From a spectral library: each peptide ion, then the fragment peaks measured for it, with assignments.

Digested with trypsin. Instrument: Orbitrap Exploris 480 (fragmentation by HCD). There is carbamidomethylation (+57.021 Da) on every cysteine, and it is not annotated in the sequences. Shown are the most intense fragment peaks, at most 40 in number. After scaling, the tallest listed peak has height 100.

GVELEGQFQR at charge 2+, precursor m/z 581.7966
102.055 18 immonium E
129.102 24 a2
130.050 7
157.097 15 b2
159.112 4
169.061 11
175.119 11 y1
183.114 4
186.124 5
187.071 11
201.123 4
202.083 4
215.138 4
229.118 7
270.109 6
286.140 13 b3
288.119 6
298.103 20
316.114 25
335.150 9
351.166 11
369.177 18
387.189 6
397.171 19
415.182 11
450.245 5 y3
463.208 26
564.303 8
602.328 4
635.326 19 y5
649.288 100
671.843 4
748.355 70
764.369 17 y6
813.407 4
821.917 5
847.423 24
877.452 12 y7
1006.492 9 y8
1127.593 9
Posterior probability: 0.99

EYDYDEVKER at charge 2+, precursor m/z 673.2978
101.071 11
102.055 12 a1
129.102 22
136.076 85 immonium Y
147.113 9
175.119 29 y1
185.092 7
247.108 28
251.102 10 YD-CO internal
265.118 65 a2
275.102 24 b2-H2O
279.097 10 YD internal
293.113 8 b2
304.162 13 y2
390.130 23 b3-H2O
408.140 12 b3
432.256 25 y3
469.733 30 y7^2
527.246 32 y8^2
531.324 20 y4
607.286 8
608.777 23 y9^2
631.809 7
640.812 20
655.278 10
660.368 30 y5
663.809 11
664.294 100 parent-H2O^2
666.976 8
766.380 9
775.395 63 y6
812.375 12
814.388 10
830.384 17
906.478 7
907.484 9
938.458 43 y7
1035.506 9
1036.501 9
1053.485 77 y8
Posterior probability: 0.99

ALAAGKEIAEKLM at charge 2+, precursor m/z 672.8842
101.071 10
110.071 25
120.081 100
129.102 62
157.133 28 a2
175.119 11
185.128 24 b2
219.149 88
247.144 20
248.635 9
256.165 16 b3
263.142 9 y2
359.204 57
496.262 27
580.822 10 y11^2
589.351 11 b12-H2O^2
590.964 14
591.299 16
598.357 22 b12^2
623.985 10
643.332 19
713.875 10
771.391 20
806.909 10
807.417 14
876.938 10
877.435 12
885.943 62
886.432 69
887.419 10
898.502 10
935.481 9
954.524 20 b10
970.497 12
999.510 10
1000.503 13
1018.540 15
1070.539 12
1185.565 20
1298.649 16
Posterior probability: 0.99